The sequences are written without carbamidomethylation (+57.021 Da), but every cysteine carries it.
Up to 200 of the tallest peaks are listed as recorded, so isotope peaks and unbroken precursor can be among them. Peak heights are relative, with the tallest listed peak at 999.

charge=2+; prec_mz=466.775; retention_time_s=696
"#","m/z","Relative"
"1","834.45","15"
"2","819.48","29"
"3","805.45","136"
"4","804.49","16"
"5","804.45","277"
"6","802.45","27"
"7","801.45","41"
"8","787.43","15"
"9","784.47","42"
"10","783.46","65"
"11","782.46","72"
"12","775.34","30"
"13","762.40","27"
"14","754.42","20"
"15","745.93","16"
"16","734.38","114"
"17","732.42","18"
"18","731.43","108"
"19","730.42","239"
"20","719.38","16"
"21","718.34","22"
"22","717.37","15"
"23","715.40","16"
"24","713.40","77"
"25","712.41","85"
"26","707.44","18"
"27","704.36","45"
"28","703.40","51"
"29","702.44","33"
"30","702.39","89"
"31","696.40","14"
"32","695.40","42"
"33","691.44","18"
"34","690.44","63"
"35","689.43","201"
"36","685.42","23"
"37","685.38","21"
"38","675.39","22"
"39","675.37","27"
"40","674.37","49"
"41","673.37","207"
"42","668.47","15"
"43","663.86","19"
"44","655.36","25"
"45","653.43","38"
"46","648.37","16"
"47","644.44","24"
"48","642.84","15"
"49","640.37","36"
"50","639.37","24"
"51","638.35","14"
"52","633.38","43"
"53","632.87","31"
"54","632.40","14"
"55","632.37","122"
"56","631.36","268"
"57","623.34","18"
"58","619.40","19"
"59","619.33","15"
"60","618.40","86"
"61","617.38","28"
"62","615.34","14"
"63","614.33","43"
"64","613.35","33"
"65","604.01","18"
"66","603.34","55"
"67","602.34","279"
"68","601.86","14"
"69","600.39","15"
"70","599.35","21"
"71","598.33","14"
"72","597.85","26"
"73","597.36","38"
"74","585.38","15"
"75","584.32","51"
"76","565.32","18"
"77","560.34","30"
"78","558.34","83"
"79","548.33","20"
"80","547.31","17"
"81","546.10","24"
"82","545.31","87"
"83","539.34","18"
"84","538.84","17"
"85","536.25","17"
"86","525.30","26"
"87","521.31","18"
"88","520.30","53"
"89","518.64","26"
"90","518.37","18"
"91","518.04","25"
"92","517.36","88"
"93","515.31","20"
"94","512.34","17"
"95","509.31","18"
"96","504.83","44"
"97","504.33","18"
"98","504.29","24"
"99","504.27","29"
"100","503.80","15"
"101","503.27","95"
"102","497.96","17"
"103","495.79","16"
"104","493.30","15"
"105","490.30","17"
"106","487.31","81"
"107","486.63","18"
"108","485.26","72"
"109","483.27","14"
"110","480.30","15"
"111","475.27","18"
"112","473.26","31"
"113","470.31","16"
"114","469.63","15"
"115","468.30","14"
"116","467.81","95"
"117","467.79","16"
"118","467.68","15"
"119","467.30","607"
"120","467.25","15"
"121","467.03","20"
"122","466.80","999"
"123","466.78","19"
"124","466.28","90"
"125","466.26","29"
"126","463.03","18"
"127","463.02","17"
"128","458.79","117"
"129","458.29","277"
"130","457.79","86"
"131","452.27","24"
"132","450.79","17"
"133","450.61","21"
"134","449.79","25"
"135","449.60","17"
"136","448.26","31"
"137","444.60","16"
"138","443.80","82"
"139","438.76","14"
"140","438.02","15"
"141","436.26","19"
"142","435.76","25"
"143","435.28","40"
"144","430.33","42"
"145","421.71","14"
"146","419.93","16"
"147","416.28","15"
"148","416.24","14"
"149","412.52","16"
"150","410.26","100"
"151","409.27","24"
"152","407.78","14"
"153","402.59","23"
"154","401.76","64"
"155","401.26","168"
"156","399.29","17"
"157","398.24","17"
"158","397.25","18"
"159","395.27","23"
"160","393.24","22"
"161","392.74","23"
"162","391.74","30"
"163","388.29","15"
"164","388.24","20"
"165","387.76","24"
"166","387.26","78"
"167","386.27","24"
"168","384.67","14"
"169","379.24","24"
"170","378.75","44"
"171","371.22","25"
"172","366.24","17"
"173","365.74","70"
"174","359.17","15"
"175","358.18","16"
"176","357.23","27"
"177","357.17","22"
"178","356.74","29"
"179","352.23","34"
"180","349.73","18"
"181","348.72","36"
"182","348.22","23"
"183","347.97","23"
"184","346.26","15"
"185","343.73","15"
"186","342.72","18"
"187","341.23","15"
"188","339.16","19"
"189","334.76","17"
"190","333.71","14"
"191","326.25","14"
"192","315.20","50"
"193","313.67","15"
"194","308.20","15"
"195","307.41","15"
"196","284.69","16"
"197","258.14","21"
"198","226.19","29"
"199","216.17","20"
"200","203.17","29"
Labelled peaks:
203.17 y2
226.19 b2-H2O
315.20 b3
416.28 b4
430.33 y4
457.79 prec-H2O++
485.26 b5-H2O
503.27 b5
517.36 y5
613.35 b6-H2O
614.33 b6-NH3
615.34 b6-NH3 isotope
618.40 y6
619.33 y6 isotope
631.36 b6
632.37 b6 isotope
689.43 y7
690.44 y7 isotope
712.41 b7-H2O
730.42 b7
731.43 b7 isotope
801.45 b8
802.45 b8 isotope
804.45 y8
Top candidate: KDATSKVAL
ID confidence: 99%
Competing matches: none
PTMs: none
Chemical formula: C40H73N11O14
Bonds covered: 8 of 8
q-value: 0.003
Protein's organism: Homo sapiens
Residues the ladder does not order: none

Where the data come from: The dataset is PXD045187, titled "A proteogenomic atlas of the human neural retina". Biological source: Homo sapiens. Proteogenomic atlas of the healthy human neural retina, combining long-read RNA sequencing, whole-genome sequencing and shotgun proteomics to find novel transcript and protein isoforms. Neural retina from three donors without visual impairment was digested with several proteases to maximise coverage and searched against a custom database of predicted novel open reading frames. Conditions of this sample: material: neural retina; clinical group: healthy (no visual impairment). Protein cleavage by chymotrypsin. Source instrument: timsTOF Pro 2. The fragment scans are low resolution (about ±0.5 m/z).